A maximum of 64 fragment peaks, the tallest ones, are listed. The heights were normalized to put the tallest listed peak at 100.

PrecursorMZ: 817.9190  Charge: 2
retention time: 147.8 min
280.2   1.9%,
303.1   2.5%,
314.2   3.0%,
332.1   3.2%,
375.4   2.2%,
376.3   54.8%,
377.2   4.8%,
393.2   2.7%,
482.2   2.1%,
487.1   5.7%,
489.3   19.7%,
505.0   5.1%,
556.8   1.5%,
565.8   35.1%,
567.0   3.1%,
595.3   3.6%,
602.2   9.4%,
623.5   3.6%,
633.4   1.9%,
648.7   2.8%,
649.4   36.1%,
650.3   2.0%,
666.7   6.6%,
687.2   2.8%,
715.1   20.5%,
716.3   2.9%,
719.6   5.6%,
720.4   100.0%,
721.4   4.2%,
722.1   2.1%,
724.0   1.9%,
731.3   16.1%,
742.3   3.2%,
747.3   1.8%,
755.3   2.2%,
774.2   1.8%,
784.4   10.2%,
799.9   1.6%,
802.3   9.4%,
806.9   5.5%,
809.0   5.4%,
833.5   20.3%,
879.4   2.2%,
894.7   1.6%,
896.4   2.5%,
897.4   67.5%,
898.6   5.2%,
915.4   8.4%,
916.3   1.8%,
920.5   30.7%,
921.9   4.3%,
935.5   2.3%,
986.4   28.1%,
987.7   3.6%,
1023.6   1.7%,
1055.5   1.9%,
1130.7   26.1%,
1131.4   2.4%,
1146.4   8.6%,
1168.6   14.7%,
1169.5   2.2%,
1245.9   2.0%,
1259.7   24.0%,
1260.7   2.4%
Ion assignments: y1+ +K(tmt) (376.3); y2+ +I (489.3); y3+ +C(cam) (649.4); y4+ +A (720.4); y5+ +I (833.5); y6+ +S (920.5); y8+ +PL (1130.7); y8++ (565.8); y9++ +D (623.5); y11++ +ES (731.3); b2+ +(ac)-ME (303.1); b4+ +SD (505.0); b5+ +P (602.2); b6+ +L (715.1); b7+ +S (802.3); b8+ +I (915.4); b9+ +A (986.4); b10+ +C(cam) (1146.4); b11+ +I (1259.7); b4-H2O+ (487.1); b7-H2O+ (784.4); b8-H2O+ (897.4); precursor-H2O++ (809.0); y1+ M+1 (377.2); y3+ M+1 (650.3); b6+ M+1 (716.3); y4+ M+1 (721.4); b8+ M+1 (916.3); b11+ M+1 (1260.7)
Putative peptide: (ac)-MESDPLSIAC(cam)IK(tmt) (confidence 99%)
Modifications: acetylation on the N-terminus, carbamidomethylation on C10 and a TMT 6/10/11-plex tag on K12
Theoretical neutral mass: 1633.8258 Da
Error: -1.5 ppm
Explained intensity: 84%
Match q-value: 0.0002
Protein match: Coatomer subunit zeta (PAPYR_1761, A0ABQ8US36)
Residues: 1-12
Observed mass: 1633.823 Da
Order not shown by the fragments: none

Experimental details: Sample: Paratrimastix pyriformis. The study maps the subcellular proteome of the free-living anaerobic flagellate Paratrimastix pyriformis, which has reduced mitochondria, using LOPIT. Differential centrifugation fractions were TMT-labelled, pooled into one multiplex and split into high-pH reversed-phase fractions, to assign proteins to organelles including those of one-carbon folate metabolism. Recorded for this sample: material: cells; tmt channels: differential centrifugation subcellular fractions (LOPIT). Proteolysis: trypsin. Measured on Orbitrap Fusion (CID). Fragments were measured at unit resolution, so match them within 0.5 m/z.